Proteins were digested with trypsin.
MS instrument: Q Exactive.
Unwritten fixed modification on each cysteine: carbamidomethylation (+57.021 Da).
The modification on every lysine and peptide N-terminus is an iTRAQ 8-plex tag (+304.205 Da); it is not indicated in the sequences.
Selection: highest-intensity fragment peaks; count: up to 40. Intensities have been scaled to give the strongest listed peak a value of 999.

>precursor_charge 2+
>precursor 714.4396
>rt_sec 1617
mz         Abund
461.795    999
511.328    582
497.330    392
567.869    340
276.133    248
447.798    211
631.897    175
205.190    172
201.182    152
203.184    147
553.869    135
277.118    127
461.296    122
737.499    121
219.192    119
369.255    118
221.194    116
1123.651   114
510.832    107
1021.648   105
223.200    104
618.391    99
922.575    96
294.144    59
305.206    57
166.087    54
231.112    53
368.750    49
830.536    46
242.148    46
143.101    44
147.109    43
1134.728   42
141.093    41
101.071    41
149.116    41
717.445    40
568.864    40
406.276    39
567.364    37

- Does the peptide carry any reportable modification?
  No.

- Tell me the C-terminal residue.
  The residue is phenylalanine (F).

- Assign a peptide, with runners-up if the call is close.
  KGQVIQF
Estimated confidence: 90%

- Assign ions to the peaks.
  101.071 imm(Q), 166.087 y1, 276.133 y2-H2O, 277.118 y2-NH3, 294.144 y2, 305.206 whole tag, 511.328 b4²⁺, 567.869 b5²⁺, 631.897 b6²⁺, 737.499 b1, 922.575 b3, 1021.648 b4, 1134.728 b5